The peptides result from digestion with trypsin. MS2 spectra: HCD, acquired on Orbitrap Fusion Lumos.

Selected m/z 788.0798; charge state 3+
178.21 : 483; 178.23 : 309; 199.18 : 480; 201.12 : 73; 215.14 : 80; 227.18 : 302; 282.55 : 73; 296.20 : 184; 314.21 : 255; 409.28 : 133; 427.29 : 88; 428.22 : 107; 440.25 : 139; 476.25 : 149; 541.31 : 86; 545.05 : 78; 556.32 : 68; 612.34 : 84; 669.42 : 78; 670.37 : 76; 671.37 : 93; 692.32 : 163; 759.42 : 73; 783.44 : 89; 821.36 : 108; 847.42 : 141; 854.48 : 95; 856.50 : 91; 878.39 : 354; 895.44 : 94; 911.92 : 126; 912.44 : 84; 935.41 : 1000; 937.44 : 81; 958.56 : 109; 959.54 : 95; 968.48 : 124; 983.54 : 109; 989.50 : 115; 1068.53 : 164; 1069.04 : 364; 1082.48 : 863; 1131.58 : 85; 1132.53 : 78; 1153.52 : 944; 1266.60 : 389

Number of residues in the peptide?
Residue count: 21.

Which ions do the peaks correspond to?
199.18 a2, 201.12 int LS, 227.18 b2, 296.20 b3-H2O, 314.21 b3, 409.28 b4-H2O, 427.29 b4, 428.22 int GQK[+114.0429], 476.25 y4, 541.31 int GQK[+114.0429]I, 669.42 b6, 692.32 y6, 821.36 y7, 847.42 y15++, 878.39 y8, 935.41 y9, 968.48 y17++, 1068.53 y19++, 1069.04 y19++ M+1, 1082.48 y10, 1153.52 y11, 1266.60 y12

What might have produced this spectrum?
ILSLLEGQK[+114.0429]IAFGGETDEATR
Assignment confidence: 99%

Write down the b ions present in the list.
b2, b3, b4 and b6.

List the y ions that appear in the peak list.
y4, y6, y7, y8, y9, y10, y11, y12, y15, y17 and y19.

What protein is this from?
Aldehyde dehydrogenase family 3 member A2 (ALDH3A2, P51648), residues 291 to 311.

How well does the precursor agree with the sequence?
Using the theoretical m/z of 788.0798, one obtains an error of 0.0 ppm.